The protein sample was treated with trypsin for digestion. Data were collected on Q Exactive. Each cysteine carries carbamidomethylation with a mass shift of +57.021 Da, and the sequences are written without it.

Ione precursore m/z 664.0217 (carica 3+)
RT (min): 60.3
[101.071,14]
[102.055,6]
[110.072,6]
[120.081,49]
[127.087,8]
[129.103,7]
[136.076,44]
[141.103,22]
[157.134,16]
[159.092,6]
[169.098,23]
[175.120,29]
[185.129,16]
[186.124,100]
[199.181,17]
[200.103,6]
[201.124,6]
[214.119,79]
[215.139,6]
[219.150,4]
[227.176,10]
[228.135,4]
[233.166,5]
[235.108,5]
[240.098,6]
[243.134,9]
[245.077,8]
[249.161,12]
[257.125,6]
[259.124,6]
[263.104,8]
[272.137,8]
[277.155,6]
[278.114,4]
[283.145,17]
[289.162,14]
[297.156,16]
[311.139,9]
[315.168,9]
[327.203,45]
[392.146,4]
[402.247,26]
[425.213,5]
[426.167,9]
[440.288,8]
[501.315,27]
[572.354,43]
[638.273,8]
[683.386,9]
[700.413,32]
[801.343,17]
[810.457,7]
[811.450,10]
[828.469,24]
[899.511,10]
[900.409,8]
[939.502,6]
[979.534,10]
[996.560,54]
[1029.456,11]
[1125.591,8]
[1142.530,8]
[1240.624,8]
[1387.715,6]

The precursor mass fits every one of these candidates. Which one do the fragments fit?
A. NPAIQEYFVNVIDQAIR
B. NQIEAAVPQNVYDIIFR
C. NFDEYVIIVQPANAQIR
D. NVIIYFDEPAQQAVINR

Select D (NVIIYFDEPAQQAVINR). Tally of matched b and y ions: 2 for A, 1 for B, 2 for C and 15 for D.

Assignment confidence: 0.99
Ion assignments:
186.124  a2
214.119  b2
996.560  y9
120.081  Imm-F
327.203  b3
136.076  Imm-Y
572.354  y5
700.413  y6
175.120  y1
501.315  y4
402.247  y3
828.469  y7
169.098  int. PA
141.103  int. PA-CO
283.145  int. YF-CO
199.181  int. II-CO
297.156  int. PAQ
289.162  y2
101.071  Imm-Q
249.161  int. IY-CO
979.534  y9-NH3
899.511  y8
227.176  int. II
811.450  y7-NH3
311.139  int. YF
683.386  y6-NH3
426.167  int. YFD
263.104  int. FD
272.137  y2-NH3
440.288  b4
1125.591  y10
245.077  int. DE
1240.624  y11
102.055  Imm-E
277.155  int. IY
200.103  int. AQ
1387.715  y12
257.125  int. QQ
425.213  int. PAQQ
235.108  int. FD-CO
228.135  int. IN
392.146  int. FDE